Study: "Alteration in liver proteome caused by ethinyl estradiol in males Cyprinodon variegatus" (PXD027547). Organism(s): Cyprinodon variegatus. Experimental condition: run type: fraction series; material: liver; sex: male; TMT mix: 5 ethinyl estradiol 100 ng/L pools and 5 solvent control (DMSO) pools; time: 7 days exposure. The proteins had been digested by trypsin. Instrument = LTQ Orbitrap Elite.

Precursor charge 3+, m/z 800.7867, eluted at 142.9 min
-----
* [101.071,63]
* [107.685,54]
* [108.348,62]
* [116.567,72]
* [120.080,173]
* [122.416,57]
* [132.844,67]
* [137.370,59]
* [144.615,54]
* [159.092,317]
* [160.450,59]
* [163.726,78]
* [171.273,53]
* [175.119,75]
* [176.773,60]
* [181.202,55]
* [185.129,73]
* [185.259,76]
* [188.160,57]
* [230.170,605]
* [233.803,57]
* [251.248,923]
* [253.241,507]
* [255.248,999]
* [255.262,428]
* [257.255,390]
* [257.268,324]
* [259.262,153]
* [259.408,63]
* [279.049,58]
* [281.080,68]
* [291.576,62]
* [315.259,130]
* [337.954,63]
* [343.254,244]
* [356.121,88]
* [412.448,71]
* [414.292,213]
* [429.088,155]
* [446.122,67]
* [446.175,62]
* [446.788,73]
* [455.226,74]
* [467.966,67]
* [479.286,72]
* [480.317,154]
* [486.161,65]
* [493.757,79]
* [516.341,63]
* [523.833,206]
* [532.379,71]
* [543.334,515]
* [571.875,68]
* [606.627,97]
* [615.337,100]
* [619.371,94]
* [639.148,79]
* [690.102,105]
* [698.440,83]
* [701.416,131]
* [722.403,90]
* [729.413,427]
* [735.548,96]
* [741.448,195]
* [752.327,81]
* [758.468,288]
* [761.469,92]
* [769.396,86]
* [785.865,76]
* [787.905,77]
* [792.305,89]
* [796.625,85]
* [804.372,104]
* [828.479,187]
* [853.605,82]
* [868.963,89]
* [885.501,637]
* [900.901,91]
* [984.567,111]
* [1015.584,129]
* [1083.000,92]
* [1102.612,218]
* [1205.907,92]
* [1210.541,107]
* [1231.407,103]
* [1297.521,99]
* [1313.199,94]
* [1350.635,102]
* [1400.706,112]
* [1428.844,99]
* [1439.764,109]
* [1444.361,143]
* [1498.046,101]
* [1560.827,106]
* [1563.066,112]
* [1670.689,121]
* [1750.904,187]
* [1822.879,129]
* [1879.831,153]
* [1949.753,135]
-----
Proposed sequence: (tmt)-LAEWVGVQSVSAWPEK(tmt)R
ID confidence: confident, 99%
Modifications: a TMT 6/10/11-plex tag on the N-terminus and a TMT 6/10/11-plex tag on K16; Chemical formula: C105[13C]8H176N26[15N]2O29; Calculated monoisotopic mass: 2399.3367 Da; Error: +0.6 ppm; Matched intensity: 31%; Bonds covered: 12 of 16; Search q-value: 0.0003; From protein: Cytosolic non-specific dipeptidase (A0A3Q2FMK7); Residues: 22-38; Precursor neutral mass: 2399.338 Da
Fragment assignments: y1 at 175.119, y2 at 532.379, y4 at 758.468, y6 at 1015.584, y7 at 1102.612, b1 at 343.254, b2 at 414.292, b3 at 543.334, b4 at 729.413, b5 at 828.479, b6 at 885.501, b7 at 984.567, y4-NH3 at 741.448, b12-NH3 at 1439.764, a1 at 315.259, a4 at 701.416, imm. Q at 101.071, imm. W at 159.092, tag ion at 230.170